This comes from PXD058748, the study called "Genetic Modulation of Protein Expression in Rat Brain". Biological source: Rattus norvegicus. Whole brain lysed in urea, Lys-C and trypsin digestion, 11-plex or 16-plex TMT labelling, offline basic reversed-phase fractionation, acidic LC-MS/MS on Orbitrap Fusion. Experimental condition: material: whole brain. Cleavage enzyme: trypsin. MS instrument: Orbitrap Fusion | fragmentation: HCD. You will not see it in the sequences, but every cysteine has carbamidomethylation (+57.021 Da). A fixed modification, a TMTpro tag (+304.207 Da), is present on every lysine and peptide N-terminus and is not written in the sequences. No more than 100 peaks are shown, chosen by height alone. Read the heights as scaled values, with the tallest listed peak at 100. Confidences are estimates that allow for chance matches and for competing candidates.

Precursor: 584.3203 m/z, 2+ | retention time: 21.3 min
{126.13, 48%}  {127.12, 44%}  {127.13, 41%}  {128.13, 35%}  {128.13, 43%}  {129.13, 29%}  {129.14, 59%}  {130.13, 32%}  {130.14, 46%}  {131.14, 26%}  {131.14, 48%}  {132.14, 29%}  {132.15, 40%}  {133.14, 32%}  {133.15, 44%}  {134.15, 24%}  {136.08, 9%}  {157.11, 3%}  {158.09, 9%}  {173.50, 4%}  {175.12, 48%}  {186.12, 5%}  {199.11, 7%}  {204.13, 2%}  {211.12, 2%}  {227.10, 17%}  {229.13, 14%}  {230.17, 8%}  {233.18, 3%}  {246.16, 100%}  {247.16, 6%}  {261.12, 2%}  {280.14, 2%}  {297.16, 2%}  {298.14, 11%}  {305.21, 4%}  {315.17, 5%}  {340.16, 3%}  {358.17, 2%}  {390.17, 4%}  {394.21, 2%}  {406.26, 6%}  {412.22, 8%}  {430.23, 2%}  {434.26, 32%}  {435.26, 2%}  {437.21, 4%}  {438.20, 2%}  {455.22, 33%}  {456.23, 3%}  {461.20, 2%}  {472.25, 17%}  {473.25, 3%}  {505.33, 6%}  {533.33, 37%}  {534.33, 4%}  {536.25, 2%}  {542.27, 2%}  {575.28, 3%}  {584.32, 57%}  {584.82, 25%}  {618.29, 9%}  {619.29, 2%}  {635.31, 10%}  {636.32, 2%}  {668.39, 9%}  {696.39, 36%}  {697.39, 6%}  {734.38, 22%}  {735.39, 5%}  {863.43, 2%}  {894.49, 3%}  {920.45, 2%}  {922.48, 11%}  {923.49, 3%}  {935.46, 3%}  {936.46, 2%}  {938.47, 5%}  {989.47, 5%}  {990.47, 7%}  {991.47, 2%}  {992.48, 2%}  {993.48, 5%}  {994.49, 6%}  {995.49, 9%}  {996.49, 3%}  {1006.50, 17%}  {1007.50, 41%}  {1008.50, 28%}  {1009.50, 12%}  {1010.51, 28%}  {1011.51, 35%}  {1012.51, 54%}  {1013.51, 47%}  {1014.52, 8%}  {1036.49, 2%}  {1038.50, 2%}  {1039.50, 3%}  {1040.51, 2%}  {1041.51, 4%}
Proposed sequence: EVYPEAR (98%)
Modifications: only the fixed ones | Elemental formula: C46[13C]7H83N11[15N]2O16 | Precursor mass error: +0.4 ppm | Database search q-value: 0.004 | Residues whose order the peaks leave open: P4-E5
Interpreted peaks: 126.13 reporter ion, 127.12 reporter ion, 127.13 reporter ion, 128.13 reporter ion, 128.13 reporter ion, 129.13 reporter ion, 129.14 reporter ion, 130.13 reporter ion, 130.14 reporter ion, 131.14 reporter ion, 131.14 reporter ion, 132.14 reporter ion, 132.15 reporter ion, 133.14 reporter ion, 133.15 reporter ion, 134.15 reporter ion, 136.08 imm Y, 157.11 y1-18, 158.09 y1-17, 175.12 y1, 199.11 internal PE-28, 227.10 internal PE, 229.13 y2-17, 246.16 y2, 247.16 y2 iso1, 261.12 internal YP, 298.14 internal PEA, 305.21 cleaved tag, 358.17 y3-17, 390.17 internal YPE, 406.26 a1, 434.26 b1, 435.26 b1 iso1, 455.22 y4-17, 456.23 y4-17 iso1, 461.20 internal YPEA, 472.25 y4, 473.25 y4 iso1, 505.33 a2, 533.33 b2, 534.33 b2 iso1, 584.32 precursor^2, 584.82 precursor^2 iso1, 618.29 y5-17, 619.29 y5-17 iso1, 635.31 y5, 636.32 y5 iso1, 668.39 a3, 696.39 b3, 697.39 b3 iso1, 734.38 y6, 735.39 y6 iso1, 894.49 a5, 922.48 b5, 923.49 b5 iso1